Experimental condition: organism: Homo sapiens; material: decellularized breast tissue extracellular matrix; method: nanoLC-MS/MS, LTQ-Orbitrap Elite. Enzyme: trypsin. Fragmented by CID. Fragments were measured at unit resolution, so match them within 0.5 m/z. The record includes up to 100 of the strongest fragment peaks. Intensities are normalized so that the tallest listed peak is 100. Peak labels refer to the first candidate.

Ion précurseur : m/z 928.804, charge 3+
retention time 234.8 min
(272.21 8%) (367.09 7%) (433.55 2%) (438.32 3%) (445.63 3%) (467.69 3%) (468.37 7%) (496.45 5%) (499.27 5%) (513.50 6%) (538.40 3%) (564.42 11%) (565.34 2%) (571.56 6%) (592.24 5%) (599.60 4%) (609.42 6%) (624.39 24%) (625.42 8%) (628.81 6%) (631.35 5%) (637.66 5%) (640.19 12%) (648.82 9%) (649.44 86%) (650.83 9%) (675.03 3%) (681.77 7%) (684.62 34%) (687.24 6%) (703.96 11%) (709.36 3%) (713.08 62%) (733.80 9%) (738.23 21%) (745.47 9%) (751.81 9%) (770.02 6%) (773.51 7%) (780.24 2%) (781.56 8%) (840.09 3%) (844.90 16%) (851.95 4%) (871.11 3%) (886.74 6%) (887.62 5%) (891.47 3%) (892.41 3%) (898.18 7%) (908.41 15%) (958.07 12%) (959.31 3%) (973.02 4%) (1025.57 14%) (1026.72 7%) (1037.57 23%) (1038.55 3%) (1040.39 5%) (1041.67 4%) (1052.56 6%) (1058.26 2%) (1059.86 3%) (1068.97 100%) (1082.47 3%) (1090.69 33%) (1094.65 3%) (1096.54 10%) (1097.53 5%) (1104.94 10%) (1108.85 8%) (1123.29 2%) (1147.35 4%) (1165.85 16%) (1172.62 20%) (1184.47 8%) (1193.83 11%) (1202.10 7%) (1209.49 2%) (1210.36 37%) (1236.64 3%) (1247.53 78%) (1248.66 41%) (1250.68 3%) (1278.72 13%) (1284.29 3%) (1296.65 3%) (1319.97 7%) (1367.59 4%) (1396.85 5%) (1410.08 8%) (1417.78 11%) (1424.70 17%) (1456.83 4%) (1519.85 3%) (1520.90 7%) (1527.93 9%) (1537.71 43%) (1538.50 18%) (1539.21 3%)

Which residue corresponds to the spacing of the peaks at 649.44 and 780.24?
Here the gap is 130.80, a match for methionine (M) with its residue mass of 131.04.

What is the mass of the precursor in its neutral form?
The calculation (m/z − 1.00728) × 3 returns 2783.390 Da.

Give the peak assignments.
367.09 y3 +GYK
438.32 y4 +A
649.44 y7 +PGG
780.24 y8 +M
908.41 y9 +Q
1037.57 y10 +E
1247.53 y12 +PL
624.39 y12++
1417.78 y14 +GL
709.36 y14++
844.90 y17++ +SLA
538.40 b6
609.42 b7 +A
738.23 b8 +E
1025.57 b11 +GMV
1096.54 b12 +A
1296.65 b14 +SL
648.82 b14++
1367.59 b15 +A
684.62 b15++
1424.70 b16 +G
713.08 b16++
1537.71 b17 +L
1068.97 b22++
631.35 y7-H2O
1278.72 b14-H2O
703.96 b16-H2O++
1026.72 b11 isotope
1038.55 y10 isotope
1097.53 b12 isotope
1248.66 y12 isotope

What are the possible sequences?
LAGPQAAEGMVASLAGLPLEQMPGGAGYK [firm, 99%]